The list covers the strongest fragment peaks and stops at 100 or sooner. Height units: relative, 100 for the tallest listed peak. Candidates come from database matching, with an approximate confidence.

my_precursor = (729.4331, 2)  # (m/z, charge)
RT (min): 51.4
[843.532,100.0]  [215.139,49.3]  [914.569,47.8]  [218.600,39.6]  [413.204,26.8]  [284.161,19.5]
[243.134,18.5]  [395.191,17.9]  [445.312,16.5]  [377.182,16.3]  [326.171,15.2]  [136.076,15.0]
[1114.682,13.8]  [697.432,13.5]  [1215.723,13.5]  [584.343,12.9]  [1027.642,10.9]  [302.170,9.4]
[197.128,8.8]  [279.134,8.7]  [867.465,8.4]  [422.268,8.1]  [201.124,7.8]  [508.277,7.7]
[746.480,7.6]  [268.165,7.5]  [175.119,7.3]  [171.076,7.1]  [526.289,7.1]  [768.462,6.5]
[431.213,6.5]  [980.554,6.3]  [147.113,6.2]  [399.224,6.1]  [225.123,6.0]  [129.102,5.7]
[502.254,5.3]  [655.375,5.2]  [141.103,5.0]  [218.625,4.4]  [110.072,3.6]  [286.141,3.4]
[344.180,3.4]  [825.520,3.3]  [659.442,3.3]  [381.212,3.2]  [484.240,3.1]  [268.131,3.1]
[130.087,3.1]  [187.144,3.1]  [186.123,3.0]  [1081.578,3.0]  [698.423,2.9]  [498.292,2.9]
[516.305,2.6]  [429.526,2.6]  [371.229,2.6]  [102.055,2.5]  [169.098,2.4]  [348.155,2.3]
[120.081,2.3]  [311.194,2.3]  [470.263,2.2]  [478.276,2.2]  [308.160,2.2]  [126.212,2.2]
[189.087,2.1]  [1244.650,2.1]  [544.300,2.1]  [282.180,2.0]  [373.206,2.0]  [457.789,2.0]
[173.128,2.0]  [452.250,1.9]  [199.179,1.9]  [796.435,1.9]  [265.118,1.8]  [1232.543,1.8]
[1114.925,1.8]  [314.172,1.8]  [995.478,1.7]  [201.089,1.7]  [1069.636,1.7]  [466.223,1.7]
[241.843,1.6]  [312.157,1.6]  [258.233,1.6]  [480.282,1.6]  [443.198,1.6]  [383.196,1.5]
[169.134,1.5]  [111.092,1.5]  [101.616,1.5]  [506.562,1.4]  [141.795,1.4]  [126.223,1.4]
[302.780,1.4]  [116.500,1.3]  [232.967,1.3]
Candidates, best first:
#1 EITSLAPSTIK(cam)IK (75%)
Observed mass: 1456.852 Da
Annotated peaks: 147.113 -> y1, 445.312 -> y3, 659.442 -> y5, 746.480 -> y6, 843.532 -> y7, 422.268 -> y7²⁺, 914.569 -> y8, 457.789 -> y8²⁺, 1027.642 -> y9, 1114.682 -> y10, 1215.723 -> y11, 243.134 -> b2, 344.180 -> b3, 431.213 -> b4, 544.300 -> b5, 129.102 -> y1-H2O, 130.087 -> y1-NH3, 825.520 -> y7-H2O, 225.123 -> b2-H2O, 326.171 -> b3-H2O, 413.204 -> b4-H2O, 526.289 -> b5-H2O, 102.055 -> a1, 215.139 -> a2, 516.305 -> a5, 141.103 -> int. AP-CO, 169.098 -> int. AP, 171.076 -> int. TS-H2O, 173.128 -> int. SL-CO, 189.087 -> int. TS, 201.124 -> int. SL, 268.131 -> int. PST-H2O, 282.180 -> int. LAP, 284.161 -> int. ITS-H2O, 286.141 -> int. PST, 302.170 -> int. ITS, 373.206 -> int. TSLA, 399.224 -> int. PSTI, 584.343 -> int. PSTIK(cam)

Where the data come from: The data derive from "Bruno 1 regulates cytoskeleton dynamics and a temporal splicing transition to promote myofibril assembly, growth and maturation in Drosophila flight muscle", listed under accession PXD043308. The sample material stems from Drosophila melanogaster. Conditions of this sample: material: flight muscle. The proteins were cleaved with trypsin. The fragmentation method was HCD, and the measurements were made on Q Exactive HF.